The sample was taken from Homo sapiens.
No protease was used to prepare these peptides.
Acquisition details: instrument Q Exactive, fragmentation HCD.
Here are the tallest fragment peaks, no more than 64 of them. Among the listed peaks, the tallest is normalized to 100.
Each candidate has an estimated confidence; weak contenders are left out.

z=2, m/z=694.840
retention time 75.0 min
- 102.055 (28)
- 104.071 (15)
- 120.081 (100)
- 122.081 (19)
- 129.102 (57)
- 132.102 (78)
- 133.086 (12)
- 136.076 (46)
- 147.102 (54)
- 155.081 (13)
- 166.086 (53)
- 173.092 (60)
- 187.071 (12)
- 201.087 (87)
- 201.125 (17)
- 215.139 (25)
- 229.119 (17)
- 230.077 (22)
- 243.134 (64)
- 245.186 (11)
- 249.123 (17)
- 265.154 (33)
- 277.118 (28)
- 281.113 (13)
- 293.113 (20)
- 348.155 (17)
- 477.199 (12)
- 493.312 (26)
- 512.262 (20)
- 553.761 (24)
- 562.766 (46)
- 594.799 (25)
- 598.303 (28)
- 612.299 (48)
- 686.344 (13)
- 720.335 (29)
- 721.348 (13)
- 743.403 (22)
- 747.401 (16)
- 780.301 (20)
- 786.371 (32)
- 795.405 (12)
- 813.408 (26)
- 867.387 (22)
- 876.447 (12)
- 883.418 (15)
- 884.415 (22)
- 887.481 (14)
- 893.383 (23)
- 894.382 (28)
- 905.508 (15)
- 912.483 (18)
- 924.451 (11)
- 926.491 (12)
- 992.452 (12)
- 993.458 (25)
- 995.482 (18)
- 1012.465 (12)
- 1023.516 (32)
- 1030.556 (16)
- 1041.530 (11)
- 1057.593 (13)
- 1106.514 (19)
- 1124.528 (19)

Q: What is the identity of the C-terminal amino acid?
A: Phenylalanine (F).

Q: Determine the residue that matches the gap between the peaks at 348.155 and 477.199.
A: The residue mass of glutamate (E) is 129.043, which matches the gap of 129.044.

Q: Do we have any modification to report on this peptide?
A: Negative.

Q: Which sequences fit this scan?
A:
1. AEFEKDFKEVF, 99%

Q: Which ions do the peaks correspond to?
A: 166.09 is y1, 265.15 is y2, 912.48 is y7, 1041.53 is y8, 594.80 is y9(2+), 201.09 is b2, 348.16 is b3, 477.20 is b4, 867.39 is b7, 995.48 is b8, 1124.53 is b9, 562.77 is b9(2+), 612.30 is b10(2+), 1023.52 is y8-H2O, 512.26 is y8-H2O(2+), 1106.51 is b9-H2O, 553.76 is b9-H2O(2+), 173.09 is a2, 102.06 is imm(E), 120.08 is imm(F)